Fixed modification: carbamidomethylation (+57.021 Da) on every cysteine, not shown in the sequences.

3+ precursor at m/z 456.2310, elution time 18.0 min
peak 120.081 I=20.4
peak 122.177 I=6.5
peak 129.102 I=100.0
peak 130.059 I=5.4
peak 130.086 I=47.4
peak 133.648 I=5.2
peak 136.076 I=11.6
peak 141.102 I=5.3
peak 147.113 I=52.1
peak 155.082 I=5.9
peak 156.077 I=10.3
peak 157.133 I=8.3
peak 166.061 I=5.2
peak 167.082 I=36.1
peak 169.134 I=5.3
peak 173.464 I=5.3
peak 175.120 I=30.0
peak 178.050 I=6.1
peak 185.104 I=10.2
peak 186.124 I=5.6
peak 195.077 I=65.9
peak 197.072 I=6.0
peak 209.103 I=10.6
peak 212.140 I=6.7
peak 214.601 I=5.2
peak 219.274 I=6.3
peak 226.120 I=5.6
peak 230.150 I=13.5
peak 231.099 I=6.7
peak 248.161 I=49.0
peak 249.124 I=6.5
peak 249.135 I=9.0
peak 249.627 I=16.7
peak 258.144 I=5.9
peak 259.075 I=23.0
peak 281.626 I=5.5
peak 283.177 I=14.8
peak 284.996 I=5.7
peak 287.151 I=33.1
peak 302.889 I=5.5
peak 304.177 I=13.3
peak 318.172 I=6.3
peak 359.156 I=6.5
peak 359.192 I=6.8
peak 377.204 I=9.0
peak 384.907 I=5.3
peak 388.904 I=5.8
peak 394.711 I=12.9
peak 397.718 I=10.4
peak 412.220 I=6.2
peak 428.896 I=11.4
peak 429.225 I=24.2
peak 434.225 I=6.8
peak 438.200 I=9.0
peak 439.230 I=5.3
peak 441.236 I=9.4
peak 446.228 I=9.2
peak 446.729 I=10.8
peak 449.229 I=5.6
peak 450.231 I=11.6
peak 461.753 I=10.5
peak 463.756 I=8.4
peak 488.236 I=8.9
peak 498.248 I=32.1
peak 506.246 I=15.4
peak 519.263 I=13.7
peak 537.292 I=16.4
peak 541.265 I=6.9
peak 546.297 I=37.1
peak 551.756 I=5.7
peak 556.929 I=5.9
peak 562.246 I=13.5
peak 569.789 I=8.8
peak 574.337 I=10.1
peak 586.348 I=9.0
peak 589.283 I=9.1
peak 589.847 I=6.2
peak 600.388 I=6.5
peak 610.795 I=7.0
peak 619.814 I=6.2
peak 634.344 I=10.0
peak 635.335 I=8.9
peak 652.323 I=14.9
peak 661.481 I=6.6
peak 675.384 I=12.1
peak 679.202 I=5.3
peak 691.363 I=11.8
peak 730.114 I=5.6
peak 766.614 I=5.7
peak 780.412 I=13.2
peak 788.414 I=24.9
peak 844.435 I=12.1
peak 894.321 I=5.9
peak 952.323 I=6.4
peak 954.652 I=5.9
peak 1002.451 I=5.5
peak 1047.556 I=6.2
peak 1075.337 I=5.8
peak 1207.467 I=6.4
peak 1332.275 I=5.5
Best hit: QM[Oxidation]FRPGKEETK, almost certain
Error: +0.1 ppm | Matched intensity: 42% | Species: Homo sapiens | Measured neutral mass: 1365.671 Da | Order taken from the database: F3-R4
Assignments: [(129.102, "y1-H2O"), (147.113, "y1"), (248.161, "y2"), (130.086, "y1-NH3"), (546.297, "y9++"), (788.414, "y7"), (259.075, "b2-NH3"), (120.081, "Imm-F"), (537.292, "y9-H2O++"), (506.246, "y4"), (283.177, "int. PGK"), (230.150, "y2-H2O"), (562.246, "b4-NH3"), (394.711, "y7++"), (691.363, "y6"), (450.231, "precursor-H2O+++"), (634.344, "y5"), (377.204, "y3"), (488.236, "y4-H2O"), (463.756, "y8-H2O++"), (610.795, "b10++"), (541.265, "int. PGKEE"), (359.192, "y3-H2O"), (412.220, "int. PGKE"), (619.814, "y10++"), (551.756, "b9-NH3++"), (281.626, "b4-NH3++")]

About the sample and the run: Sample organism: Homo sapiens. The sample: clinical group: histologically normal; time: fetal; material: heart; extract: basic reversed-phase peptide fractionation; method: basic reversed-phase fractionation, LTQ Orbitrap Elite; fraction: 09. The proteins were cleaved with trypsin. Precursor fragmentation: HCD.